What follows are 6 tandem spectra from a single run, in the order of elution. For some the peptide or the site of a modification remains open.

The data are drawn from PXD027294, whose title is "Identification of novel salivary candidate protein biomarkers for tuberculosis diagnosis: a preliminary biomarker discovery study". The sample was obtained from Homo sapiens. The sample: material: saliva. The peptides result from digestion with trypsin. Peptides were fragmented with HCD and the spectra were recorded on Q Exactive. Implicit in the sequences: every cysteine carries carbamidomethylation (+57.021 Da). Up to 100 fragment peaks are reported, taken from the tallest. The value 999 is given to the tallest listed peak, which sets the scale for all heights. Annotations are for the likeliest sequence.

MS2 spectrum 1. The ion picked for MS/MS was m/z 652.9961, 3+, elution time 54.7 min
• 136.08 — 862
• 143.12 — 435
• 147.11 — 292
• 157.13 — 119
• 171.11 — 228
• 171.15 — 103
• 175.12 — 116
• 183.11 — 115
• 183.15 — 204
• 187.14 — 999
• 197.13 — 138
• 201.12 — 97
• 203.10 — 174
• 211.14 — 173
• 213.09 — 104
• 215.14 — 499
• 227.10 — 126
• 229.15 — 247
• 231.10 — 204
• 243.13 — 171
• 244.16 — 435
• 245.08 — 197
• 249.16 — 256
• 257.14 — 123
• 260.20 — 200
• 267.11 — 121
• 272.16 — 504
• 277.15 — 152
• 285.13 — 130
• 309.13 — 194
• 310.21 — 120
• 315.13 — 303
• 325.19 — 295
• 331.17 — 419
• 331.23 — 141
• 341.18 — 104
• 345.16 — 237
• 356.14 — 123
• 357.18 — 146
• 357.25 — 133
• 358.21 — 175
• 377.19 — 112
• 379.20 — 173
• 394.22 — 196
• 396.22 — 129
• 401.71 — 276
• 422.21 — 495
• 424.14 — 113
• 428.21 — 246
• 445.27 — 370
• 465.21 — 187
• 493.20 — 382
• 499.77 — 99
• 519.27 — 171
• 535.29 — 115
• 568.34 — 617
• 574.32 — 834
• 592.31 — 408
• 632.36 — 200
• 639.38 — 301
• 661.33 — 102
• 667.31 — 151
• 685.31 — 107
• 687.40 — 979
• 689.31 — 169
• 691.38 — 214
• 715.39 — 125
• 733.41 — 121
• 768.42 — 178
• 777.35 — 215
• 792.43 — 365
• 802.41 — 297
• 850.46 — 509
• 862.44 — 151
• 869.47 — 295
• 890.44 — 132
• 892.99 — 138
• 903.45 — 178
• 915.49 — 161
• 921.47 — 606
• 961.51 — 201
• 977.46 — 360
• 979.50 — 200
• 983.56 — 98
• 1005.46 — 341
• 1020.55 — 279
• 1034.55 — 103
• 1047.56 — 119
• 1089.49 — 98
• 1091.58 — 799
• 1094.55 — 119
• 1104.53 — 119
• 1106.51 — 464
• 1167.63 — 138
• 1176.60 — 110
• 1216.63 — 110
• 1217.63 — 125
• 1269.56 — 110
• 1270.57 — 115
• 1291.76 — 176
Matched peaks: 147.11 [y1]; 260.20 [y2]; 331.23 [y3]; 445.27 [y4]; 574.32 [y5]; 687.40 [y6]; 850.46 [y7]; 979.50 [y8]; 1094.55 [y9]; 422.21 [b4]; 519.27 [b5]; 632.36 [b6]; 733.41 [b7]; 862.44 [b8]; 977.46 [b9]; 1106.51 [b10]; 1269.56 [b11]; 961.51 [y8-H2O]; 715.39 [b7-H2O]; 1089.49 [b10-NH3]; 394.22 [a4]; 309.13 [int. NGH]; 315.13 [int. ENA]; 685.31 [int. PITEDE]; 136.08 [imm Y]; 1270.57 [b11 13C]
Proposed sequence: LNGHPITEDEYLENALK isolated at M+1 (prob. 99%)

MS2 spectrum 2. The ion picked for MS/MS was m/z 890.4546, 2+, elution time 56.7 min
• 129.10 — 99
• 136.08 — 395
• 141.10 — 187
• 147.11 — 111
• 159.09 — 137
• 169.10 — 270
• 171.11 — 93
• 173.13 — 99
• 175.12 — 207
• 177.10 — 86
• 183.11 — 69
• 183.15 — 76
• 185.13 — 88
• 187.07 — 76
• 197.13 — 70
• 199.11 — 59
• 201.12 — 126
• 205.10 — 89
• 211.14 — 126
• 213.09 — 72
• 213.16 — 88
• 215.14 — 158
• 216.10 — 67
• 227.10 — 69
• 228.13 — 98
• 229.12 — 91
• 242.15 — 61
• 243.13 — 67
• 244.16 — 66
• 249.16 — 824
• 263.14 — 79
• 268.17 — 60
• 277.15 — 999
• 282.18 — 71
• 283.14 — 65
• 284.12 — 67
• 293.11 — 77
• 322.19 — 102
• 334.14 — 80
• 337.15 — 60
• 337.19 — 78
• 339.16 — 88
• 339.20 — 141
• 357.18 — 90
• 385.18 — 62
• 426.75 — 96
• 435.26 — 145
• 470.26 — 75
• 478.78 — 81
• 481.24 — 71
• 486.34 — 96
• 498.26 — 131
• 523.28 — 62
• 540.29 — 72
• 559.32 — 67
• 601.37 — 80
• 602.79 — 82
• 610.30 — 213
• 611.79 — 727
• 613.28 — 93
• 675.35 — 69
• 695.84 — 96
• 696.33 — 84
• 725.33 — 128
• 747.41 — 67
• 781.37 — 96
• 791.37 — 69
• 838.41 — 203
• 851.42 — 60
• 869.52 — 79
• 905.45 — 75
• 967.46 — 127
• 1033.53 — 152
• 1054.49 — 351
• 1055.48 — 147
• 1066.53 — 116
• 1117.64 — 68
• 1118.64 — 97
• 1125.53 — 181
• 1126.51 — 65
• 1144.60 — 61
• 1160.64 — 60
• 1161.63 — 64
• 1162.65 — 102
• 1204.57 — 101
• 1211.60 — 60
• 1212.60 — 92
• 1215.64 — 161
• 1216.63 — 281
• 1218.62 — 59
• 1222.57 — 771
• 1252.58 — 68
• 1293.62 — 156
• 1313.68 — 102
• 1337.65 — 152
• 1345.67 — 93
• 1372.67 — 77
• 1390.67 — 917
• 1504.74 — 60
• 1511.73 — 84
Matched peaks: 147.11 [y1]; 523.28 [y5]; 610.30 [y6]; 725.33 [y7]; 838.41 [y8]; 967.46 [y9]; 1054.49 [y10]; 1125.53 [y11]; 1222.57 [y12]; 611.79 [y12^2+]; 1293.62 [y13]; 1390.67 [y14]; 695.84 [y14^2+]; 277.15 [b2]; 129.10 [y1-H2O]; 1204.57 [y12-H2O]; 602.79 [y12-H2O^2+]; 1372.67 [y14-H2O]; 249.16 [a2]; 141.10 [int. PA-CO]; 169.10 [int. PA]; 183.15 [int. IP-CO]; 201.12 [int. LD-CO]; 211.14 [int. IP]; 215.14 [int. EL-CO]; 229.12 [int. LD]; 243.13 [int. EL]; 282.18 [int. IPA]; 337.19 [int. PAPA]; 613.28 [int. PASELD]; 136.08 [imm Y]
Proposed sequence: IYIPAPASELDSSSTTK (prob. 99%)

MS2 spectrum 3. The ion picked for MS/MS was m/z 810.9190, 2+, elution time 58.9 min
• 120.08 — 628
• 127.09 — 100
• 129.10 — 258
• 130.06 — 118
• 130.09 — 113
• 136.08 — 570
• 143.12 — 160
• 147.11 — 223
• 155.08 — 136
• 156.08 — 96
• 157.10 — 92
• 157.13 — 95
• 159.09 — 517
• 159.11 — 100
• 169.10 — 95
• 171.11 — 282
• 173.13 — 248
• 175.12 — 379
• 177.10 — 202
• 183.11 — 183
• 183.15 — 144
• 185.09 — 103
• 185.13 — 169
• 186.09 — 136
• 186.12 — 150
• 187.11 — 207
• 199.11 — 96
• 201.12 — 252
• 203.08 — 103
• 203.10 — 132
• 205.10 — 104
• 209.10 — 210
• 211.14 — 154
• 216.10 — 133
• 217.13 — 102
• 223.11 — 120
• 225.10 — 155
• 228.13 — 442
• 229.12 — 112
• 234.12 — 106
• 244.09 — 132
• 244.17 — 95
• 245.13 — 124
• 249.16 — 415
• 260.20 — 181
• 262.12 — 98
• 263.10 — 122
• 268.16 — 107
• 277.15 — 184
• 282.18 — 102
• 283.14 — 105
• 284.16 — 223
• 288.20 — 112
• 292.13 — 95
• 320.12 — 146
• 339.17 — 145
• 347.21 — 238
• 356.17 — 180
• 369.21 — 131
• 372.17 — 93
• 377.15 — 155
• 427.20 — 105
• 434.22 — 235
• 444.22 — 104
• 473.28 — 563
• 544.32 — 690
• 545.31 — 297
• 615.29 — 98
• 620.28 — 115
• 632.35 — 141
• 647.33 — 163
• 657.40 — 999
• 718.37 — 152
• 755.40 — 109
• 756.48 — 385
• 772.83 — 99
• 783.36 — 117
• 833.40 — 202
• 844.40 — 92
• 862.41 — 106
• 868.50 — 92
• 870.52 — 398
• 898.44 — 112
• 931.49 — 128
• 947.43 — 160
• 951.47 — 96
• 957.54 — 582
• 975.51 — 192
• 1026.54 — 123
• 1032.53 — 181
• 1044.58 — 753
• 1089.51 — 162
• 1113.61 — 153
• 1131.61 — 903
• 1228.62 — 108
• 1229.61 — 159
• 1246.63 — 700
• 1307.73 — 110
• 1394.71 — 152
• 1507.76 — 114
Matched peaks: 175.12 [y1]; 288.20 [y2]; 473.28 [y4]; 544.32 [y5]; 657.40 [y6]; 756.48 [y7]; 870.52 [y8]; 957.54 [y9]; 1044.58 [y10]; 1131.61 [y11]; 1246.63 [y12]; 1507.76 [y15]; 171.11 [b2]; 228.13 [b3]; 1113.61 [y11-H2O]; 1228.62 [y12-H2O]; 1229.61 [y12-NH3]; 143.12 [a2]; 157.13 [int. LA-CO]; 177.10 [int. GF-CO]; 185.13 [int. LA]; 186.09 [int. GQ]; 205.10 [int. GF]; 262.12 [int. GGF]; 263.10 [int. FD]; 320.12 [int. GFD]; 377.15 [int. GGFD]; 120.08 [imm F]
Proposed sequence: LGGFDSSSNVLAGQLR (prob. 99%)

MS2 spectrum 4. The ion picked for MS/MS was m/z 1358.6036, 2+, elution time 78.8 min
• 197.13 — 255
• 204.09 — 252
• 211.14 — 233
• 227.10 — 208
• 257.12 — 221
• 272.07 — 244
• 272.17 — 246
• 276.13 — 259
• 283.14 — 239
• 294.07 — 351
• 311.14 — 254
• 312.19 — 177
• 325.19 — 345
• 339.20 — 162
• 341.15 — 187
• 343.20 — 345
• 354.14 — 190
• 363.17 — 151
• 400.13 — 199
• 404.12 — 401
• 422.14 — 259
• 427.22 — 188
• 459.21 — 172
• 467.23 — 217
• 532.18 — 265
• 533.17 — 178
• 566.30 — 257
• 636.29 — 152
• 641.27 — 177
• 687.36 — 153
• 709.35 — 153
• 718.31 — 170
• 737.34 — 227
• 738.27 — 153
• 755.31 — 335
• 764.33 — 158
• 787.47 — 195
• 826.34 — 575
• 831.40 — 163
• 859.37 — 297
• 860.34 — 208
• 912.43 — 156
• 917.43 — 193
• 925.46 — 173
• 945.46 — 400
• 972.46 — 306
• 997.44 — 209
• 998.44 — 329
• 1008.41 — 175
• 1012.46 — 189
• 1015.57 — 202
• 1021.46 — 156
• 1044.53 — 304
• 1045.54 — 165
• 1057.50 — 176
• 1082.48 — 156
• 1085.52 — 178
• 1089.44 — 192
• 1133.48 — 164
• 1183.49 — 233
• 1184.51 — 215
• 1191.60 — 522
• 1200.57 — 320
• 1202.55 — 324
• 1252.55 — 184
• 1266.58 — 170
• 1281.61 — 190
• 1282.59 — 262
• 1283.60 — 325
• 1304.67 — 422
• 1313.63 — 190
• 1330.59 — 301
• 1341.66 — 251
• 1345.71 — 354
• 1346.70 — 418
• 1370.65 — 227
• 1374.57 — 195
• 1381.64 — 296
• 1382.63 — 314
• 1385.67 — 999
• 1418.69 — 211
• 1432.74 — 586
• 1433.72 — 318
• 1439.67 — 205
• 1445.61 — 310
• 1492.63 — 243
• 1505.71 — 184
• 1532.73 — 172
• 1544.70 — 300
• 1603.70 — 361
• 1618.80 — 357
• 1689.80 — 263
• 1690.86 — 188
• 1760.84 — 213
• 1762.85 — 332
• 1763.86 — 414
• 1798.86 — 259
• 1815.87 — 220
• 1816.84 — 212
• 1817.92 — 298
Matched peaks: 294.07 [y2]; 422.14 [y3]; 860.34 [y6]; 343.20 [b3]; 1282.59 [b12]; 404.12 [y3-H2O]; 532.18 [y4-H2O]; 533.17 [y4-NH3]; 197.13 [b2-H2O]; 325.19 [b3-H2O]; 1283.60 [b12 13C]
Proposed sequence: LTQLPEN(deam)GGWNAPITDFYFQQCD isolated at M+1 (prob. 30%); else LTQLPENGGWN(deam)APITDFYFQQCD isolated at M+1 (prob. 10%)

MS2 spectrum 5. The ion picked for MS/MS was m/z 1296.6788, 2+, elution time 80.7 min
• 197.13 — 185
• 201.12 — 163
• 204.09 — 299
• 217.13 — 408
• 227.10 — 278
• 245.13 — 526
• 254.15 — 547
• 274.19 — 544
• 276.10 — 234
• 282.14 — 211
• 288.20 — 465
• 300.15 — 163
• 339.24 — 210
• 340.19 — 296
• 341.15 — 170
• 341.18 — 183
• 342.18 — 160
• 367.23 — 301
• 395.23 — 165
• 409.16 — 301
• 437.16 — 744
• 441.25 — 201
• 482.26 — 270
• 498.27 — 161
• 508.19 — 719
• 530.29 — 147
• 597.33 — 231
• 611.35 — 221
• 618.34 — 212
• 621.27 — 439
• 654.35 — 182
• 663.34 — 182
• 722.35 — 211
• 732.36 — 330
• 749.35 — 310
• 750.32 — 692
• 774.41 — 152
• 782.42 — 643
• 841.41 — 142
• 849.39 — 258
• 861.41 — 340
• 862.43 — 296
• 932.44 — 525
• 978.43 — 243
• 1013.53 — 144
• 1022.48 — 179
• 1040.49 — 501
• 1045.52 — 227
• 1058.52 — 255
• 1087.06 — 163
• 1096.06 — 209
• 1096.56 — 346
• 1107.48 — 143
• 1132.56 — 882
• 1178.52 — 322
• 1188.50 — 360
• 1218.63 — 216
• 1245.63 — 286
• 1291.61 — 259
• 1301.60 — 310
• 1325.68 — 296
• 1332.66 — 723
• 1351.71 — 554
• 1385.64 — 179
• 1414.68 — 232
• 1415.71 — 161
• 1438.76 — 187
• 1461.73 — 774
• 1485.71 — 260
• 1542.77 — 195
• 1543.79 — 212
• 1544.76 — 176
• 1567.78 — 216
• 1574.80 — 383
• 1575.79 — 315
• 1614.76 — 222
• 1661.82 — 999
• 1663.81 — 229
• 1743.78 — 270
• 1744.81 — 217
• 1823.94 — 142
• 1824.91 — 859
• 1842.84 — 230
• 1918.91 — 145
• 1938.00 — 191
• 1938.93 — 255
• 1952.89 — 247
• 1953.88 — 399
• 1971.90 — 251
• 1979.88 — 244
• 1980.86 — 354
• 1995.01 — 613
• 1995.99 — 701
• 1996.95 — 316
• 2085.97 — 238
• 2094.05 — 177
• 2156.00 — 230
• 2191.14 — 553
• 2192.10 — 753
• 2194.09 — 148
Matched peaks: 274.19 [y2]; 732.36 [y6]; 861.41 [y7]; 932.44 [y8]; 1045.52 [y9]; 1132.56 [y10]; 1245.63 [y11]; 1332.66 [y12]; 1461.73 [y13]; 1574.80 [y14]; 1661.82 [y15]; 1824.91 [y16]; 1938.00 [y17]; 1995.01 [y18]; 2094.05 [y19]; 2191.14 [y20]; 1096.06 [y20^2+]; 254.15 [b3]; 498.27 [b5]; 597.33 [b6]; 654.35 [b7]; 722.35 [y13-H2O^2+]; 1087.06 [y20-H2O^2+]; 342.18 [int. PFP]; 367.23 [int. PVGL]; 441.25 [int. VPFP]; 530.29 [int. PVGLY]; 611.35 [int. PFPVGL]; 1096.56 [y20^2+ 13C]
Proposed sequence: GVPFPVGLYSLESISLAENTQDVR isolated at M+1 (prob. 99%)

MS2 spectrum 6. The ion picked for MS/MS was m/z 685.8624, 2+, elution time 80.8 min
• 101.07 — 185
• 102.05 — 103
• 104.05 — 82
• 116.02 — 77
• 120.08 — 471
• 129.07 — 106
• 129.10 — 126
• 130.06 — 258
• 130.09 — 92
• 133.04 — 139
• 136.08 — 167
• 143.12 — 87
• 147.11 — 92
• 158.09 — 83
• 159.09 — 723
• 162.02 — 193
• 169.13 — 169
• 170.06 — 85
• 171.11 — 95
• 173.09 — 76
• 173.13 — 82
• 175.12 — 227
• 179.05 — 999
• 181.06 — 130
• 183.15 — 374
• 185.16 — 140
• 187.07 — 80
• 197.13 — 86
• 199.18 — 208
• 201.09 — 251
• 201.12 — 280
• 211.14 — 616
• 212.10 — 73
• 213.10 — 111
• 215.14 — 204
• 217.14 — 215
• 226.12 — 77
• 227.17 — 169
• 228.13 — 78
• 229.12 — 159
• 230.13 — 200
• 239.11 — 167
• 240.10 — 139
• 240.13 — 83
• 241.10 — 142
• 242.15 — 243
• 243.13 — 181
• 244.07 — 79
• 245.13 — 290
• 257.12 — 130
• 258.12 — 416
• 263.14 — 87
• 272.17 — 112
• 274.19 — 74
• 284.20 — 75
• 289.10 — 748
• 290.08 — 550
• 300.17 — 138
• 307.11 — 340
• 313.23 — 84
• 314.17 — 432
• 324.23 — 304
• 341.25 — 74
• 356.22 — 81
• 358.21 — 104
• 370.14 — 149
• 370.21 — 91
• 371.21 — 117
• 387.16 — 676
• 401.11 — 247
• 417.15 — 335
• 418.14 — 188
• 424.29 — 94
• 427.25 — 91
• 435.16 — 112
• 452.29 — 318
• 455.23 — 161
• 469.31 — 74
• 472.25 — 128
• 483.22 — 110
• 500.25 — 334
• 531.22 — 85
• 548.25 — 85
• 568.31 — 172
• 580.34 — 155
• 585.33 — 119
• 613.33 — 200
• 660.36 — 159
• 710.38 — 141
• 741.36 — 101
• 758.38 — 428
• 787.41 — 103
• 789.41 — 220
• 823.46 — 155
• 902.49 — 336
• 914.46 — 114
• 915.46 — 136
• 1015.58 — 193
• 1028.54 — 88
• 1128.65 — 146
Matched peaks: 179.05 [y1]; 307.11 [y2]; 435.16 [y3]; 548.25 [y4]; 758.38 [y6]; 258.12 [b2]; 387.16 [b3]; 500.25 [b4]; 613.33 [b5]; 289.10 [y2-H2O]; 290.08 [y2-NH3]; 417.15 [y3-H2O]; 418.14 [y3-NH3]; 531.22 [y4-NH3]; 741.36 [y6-NH3]; 230.13 [a2]; 472.25 [a4]; 585.33 [a5]; 314.17 [int. AEL]; 324.23 [int. LLP]; 356.22 [int. ELL]; 370.21 [int. LQQ]; 427.25 [int. AELL]; 452.29 [int. PLLQ]; 580.34 [int. PLLQQ]; 101.07 [imm Q]; 102.05 [imm E]; 133.04 [imm C(cam)]; 159.09 [imm W]
Proposed sequence: WAELLPLLQQC (prob. 99%)